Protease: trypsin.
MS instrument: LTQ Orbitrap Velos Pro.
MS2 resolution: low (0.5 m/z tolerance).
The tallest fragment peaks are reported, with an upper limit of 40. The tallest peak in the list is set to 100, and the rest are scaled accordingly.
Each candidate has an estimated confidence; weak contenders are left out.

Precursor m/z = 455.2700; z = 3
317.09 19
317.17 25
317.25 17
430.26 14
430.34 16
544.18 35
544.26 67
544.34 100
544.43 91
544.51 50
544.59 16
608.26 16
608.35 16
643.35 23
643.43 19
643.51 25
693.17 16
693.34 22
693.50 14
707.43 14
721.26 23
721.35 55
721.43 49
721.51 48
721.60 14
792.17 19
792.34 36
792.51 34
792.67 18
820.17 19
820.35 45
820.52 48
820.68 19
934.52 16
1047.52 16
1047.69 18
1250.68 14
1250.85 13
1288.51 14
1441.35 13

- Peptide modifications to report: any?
  None.

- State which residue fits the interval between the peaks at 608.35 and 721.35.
  Peak-to-peak difference 113.00; matches leucine or isoleucine (L/I), residue mass 113.08.

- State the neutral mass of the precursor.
  It is 1362.788 Da, since (m/z − 1.00728) × 3 gives that value.

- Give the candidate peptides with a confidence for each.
  IVHEELVNILGK
How sure: secure

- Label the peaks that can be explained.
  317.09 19 unassigned
317.17 25 y3
317.25 17 unassigned
430.26 14 unassigned
430.34 16 y4
544.18 35 unassigned
544.26 67 unassigned
544.34 100 y5
544.43 91 unassigned
544.51 50 unassigned
544.59 16 unassigned
608.26 16 unassigned
608.35 16 b5
643.35 23 unassigned
643.43 19 unassigned
643.51 25 y6
693.17 16 unassigned
693.34 22 unassigned
693.50 14 unassigned
707.43 14 unassigned
721.26 23 unassigned
721.35 55 b6
721.43 49 unassigned
721.51 48 unassigned
721.60 14 unassigned
792.17 19 unassigned
792.34 36 unassigned
792.51 34 unassigned
792.67 18 unassigned
820.17 19 unassigned
820.35 45 unassigned
820.52 48 b7
820.68 19 unassigned
934.52 16 b8
1047.52 16 unassigned
1047.69 18 b9
1250.68 14 y11
1250.85 13 unassigned
1288.51 14 unassigned
1441.35 13 unassigned